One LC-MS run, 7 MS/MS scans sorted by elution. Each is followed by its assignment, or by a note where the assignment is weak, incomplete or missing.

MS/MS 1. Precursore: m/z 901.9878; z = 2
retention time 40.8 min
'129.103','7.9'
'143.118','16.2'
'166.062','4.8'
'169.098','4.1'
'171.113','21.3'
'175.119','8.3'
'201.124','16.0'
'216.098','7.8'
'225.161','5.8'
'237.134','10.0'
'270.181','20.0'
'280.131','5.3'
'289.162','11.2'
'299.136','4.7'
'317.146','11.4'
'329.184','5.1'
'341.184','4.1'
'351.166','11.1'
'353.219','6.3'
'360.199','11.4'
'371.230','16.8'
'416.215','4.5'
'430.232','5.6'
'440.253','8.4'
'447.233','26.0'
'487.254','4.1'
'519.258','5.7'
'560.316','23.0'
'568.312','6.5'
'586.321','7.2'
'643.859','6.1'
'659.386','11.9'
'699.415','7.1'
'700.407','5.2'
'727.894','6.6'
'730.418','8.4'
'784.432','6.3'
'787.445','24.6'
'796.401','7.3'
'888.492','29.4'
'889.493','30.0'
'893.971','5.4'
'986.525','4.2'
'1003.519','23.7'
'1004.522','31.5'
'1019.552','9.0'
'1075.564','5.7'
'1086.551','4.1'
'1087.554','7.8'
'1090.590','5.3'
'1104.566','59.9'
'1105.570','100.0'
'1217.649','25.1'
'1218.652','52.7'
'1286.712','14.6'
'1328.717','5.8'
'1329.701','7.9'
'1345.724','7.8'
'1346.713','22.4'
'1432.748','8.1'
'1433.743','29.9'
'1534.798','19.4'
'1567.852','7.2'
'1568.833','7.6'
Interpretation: no confident match
Precursor neutral mass: 1801.961 Da

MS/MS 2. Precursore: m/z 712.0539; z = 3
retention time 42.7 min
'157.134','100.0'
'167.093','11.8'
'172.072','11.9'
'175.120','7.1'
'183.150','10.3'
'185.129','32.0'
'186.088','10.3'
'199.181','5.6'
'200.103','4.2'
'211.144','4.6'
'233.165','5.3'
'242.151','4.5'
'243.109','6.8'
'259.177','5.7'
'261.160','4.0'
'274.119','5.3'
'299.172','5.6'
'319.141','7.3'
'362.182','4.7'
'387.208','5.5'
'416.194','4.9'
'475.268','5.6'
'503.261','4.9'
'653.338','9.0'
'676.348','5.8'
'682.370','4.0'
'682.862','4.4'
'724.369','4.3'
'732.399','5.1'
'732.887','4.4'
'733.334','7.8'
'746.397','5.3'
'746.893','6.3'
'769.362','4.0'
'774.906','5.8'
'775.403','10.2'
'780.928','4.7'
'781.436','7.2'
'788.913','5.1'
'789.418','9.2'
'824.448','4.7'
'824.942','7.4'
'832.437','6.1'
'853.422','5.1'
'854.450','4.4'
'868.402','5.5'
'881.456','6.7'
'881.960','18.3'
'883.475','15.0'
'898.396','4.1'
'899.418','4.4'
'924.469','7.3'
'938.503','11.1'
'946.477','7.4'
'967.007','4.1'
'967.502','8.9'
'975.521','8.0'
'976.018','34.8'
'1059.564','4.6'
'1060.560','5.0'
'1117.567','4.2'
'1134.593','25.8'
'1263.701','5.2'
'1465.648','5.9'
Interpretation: AIGQGFAGGLKPLAEAH[+57.0215]GVNIG, 0.35
Precursor neutral mass: 2133.140 Da
Peaks accounted for:
a2	157.134
int. PL-CO	183.150
b2	185.129
int. GQ	186.088
int. PL	211.144
b3	242.151
int. GQG	243.109
int. IGQ	299.172
y6	653.338
int. PLAEAH[+57.0215]	676.348
y7	724.369
b16-H2O 2+	732.399
b16-NH3 2+	732.887
y16 2+	780.928
y16 2+ isotope	781.436
y8	853.422
y17 2+	854.450
y9	924.469
y19-NH3 2+	938.503
y20-NH3 2+	967.007
y20-NH3 2+ isotope	967.502
y20 2+	975.521
y11-NH3	1117.567
y11	1134.593
b14-H2O	1263.701

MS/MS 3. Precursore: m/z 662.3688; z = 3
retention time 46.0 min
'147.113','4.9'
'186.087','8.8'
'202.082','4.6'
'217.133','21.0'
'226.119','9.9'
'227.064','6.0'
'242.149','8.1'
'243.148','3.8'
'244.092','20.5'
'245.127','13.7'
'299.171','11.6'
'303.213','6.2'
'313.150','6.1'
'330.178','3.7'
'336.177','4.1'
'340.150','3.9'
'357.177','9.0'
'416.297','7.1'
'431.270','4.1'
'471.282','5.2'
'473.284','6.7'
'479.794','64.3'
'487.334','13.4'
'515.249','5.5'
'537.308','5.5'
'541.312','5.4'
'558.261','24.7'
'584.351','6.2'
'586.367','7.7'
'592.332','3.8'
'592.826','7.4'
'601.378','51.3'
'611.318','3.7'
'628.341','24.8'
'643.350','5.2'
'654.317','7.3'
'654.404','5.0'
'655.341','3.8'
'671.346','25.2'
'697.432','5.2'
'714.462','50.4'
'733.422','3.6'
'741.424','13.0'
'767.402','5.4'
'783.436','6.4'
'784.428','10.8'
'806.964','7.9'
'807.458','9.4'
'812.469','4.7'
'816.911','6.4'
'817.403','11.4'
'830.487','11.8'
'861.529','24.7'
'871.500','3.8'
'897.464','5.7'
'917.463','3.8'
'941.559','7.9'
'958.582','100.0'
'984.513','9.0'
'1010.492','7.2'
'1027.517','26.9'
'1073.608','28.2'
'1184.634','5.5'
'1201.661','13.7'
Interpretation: [+43.0058]-SNKGQLLQDPFLNALRK, 0.60; SNK[+43.0058]GQLLQDPFLNALRK, 0.05
These differ only in where the modification sits.
Precursor neutral mass: 1984.085 Da
Peaks accounted for (best match):
y1	147.113
int. GQ	186.087
int. PF-CO	217.133
int. QL	242.149
int. QD	244.092
int. PF	245.127
int. GQL	299.171
y2	303.213
b6 2+	336.177
int. LQD	357.177
y3	416.297
y7 2+	431.270
y8-NH3 2+	471.282
y8 2+	479.794
y4	487.334
y9 2+	537.308
b5	558.261
y5-NH3	584.351
y10-H2O 2+	592.332
y10-NH3 2+	592.826
y5	601.378
a6	643.350
b6-NH3	654.317
b6	671.346
y6-NH3	697.432
y6	714.462
b7-NH3	767.402
b7	784.428
y14 2+	806.964
y14 2+ isotope	807.458
y7	861.529
y8-NH3	941.559
y8	958.582
b9-NH3	1010.492
b9	1027.517
y9	1073.608
y10-NH3	1184.634
y10	1201.661

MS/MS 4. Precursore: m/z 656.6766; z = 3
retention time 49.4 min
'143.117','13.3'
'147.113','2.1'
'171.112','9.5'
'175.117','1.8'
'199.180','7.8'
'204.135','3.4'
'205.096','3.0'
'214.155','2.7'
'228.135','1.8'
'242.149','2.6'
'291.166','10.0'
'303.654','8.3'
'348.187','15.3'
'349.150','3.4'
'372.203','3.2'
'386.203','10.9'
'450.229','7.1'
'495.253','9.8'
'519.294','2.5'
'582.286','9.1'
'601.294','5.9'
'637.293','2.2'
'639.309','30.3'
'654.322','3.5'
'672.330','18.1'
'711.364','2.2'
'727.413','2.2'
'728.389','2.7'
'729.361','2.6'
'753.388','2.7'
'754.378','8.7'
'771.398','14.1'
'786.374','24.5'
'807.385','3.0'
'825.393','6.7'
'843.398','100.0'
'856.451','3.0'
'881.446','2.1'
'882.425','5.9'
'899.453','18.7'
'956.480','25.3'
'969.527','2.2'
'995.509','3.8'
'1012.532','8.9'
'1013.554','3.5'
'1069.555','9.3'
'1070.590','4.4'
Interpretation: AVSK[+43.0058]GDAVQLIGFGSFGSGK, 0.70; [+43.0058]-AVSKGDAVQLIGFGSFGSGK, 0.10
These differ only in where the modification sits.
Precursor neutral mass: 1967.008 Da
Peaks accounted for (best match):
a2	143.117
y1	147.113
b2	171.112
y2	204.135
int. GF	205.096
int. QL-CO	214.155
int. VQ	228.135
int. QL	242.149
y3	291.166
y4	348.187
int. GFGS	349.150
b8 2+	386.203
b9 2+	450.229
y5	495.253
y6	582.286
b6	601.294
y7	639.309
b7-H2O	654.322
b7	672.330
b15-H2O 2+	728.389
b8-H2O	753.388
b8-NH3	754.378
b8	771.398
y8	786.374
y9-H2O	825.393
y9	843.398
b9-H2O	881.446
b9-NH3	882.425
b9	899.453
y10	956.480
b10-NH3	995.509
b10	1012.532

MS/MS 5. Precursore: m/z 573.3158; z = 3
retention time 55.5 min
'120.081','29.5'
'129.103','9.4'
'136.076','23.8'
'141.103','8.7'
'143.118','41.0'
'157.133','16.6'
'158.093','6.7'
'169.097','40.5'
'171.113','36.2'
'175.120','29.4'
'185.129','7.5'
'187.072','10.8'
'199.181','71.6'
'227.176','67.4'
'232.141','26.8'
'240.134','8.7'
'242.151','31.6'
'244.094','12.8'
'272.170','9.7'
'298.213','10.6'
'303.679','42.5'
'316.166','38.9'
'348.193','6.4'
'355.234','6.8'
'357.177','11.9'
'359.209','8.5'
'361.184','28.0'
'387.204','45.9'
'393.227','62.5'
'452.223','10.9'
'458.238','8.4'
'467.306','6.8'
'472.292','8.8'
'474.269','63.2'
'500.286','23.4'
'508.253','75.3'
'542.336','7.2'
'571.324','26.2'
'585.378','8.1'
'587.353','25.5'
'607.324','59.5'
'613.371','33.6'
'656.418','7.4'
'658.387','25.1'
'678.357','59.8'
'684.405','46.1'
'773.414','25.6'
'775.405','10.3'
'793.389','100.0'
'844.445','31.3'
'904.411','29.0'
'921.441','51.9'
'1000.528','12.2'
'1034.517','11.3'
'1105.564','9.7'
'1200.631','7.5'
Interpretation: AVALYAEGVADAILEGR, 0.80; AVALYAQGVADAILEGR picked at isotope +1, 0.10
The evidence is split between these peptides.
Precursor neutral mass: 1716.926 Da
Peaks accounted for (best match):
Y immonium	136.076
a2	143.118
y1-NH3	158.093
b2	171.113
y1	175.120
y2	232.141
b3	242.151
int. ALY	348.193
b4	355.234
int. AEGV	357.177
y3	361.184
y7 2+	387.204
y4	474.269
b5-H2O	500.286
b6-H2O	571.324
y5	587.353
y6	658.387
y7	773.414
b8	775.405
y8	844.445
y10	1000.528
y12	1200.631
Likely interfering peptide: LLAPAFALQDAVDAFR/3 at m/z 573.31, with b2 227.176, b3 298.213, y3 393.227, y4 508.253, y5 607.324, b6 613.371, y6 678.357, b7 684.405, y7 793.389, y8 921.441, y10 1105.564

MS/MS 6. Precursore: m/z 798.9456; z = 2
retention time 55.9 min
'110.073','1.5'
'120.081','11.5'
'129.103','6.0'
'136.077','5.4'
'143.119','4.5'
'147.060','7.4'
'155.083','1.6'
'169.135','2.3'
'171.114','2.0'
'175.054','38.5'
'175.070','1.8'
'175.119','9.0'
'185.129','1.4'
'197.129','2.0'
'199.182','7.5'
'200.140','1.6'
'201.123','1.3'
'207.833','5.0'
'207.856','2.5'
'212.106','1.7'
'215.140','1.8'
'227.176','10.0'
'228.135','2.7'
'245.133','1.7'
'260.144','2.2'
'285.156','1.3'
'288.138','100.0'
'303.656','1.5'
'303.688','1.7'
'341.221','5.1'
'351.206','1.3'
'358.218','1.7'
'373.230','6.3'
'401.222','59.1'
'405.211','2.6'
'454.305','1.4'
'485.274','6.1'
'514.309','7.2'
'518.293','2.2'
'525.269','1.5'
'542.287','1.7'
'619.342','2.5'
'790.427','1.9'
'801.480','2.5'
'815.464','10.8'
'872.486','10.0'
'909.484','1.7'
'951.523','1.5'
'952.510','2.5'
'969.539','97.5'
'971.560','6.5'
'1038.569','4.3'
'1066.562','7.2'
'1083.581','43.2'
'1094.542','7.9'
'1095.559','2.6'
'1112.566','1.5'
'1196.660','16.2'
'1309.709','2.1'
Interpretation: [+43.0058]-MLLLNPGPVTLTER, 0.90
Bond coverage: 11 of 13
Precursor neutral mass: 1595.877 Da
Peaks accounted for:
a1	147.060
int. PG	155.083
int. PV-CO	169.135
b1	175.054
y1	175.119
int. PV	197.129
int. LL-CO	199.182
int. LN-CO	200.140
int. VT	201.123
int. TL	215.140
int. LL	227.176
int. LN	228.135
a2	260.144
b2	288.138
int. LLN	341.221
a3	373.230
b3	401.222
y3	405.211
int. LLLN	454.305
y9 2+	485.274
b4	514.309
y4	518.293
y5	619.342
prec-NH3 2+	790.427
y7	815.464
y8	872.486
y9-H2O	951.523
y9-NH3	952.510
y9	969.539
y10-NH3	1066.562
y10	1083.581
y11	1196.660

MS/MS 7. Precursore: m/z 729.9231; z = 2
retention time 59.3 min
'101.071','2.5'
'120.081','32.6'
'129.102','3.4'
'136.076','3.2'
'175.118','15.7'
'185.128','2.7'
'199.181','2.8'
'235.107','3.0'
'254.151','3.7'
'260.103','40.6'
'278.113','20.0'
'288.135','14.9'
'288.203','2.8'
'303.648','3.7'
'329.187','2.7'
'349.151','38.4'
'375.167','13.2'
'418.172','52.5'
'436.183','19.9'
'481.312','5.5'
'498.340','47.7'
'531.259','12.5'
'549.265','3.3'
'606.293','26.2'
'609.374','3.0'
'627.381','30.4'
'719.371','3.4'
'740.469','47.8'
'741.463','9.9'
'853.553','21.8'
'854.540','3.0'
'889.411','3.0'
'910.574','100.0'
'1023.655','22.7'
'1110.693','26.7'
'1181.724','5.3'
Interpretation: [+43.0058]-SFASLGLIEPLLR, 0.90
Bond coverage: 10 of 12
Precursor neutral mass: 1457.832 Da
Peaks accounted for:
F immonium	120.081
y1	175.118
b2-H2O	260.103
b2	278.113
y2	288.203
b3	349.151
b4-H2O	418.172
b4	436.183
y4-NH3	481.312
y4	498.340
b5-H2O	531.259
b5	549.265
b6	606.293
y5-H2O	609.374
y5	627.381
b7	719.371
y6	740.469
y7	853.553
y8	910.574
y9	1023.655
y10	1110.693
y11	1181.724

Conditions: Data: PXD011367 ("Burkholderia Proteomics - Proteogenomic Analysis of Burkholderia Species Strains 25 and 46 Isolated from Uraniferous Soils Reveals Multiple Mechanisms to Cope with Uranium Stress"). Sample source (organism): Burkholderia sp. H5.7(2011). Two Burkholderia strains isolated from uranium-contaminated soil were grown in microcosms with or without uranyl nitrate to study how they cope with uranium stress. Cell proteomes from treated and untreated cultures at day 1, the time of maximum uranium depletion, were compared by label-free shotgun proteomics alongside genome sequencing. Sample conditions: strain: SRS-46; genome: SAMN08567954; material: cells; treatment: untreated (no uranium); dose: 0 µM uranium; time: 1 day; medium: 4 M medium with 0.04% yeast extract. Proteins were subjected to digestion with trypsin. Spectrometer: Q Exactive.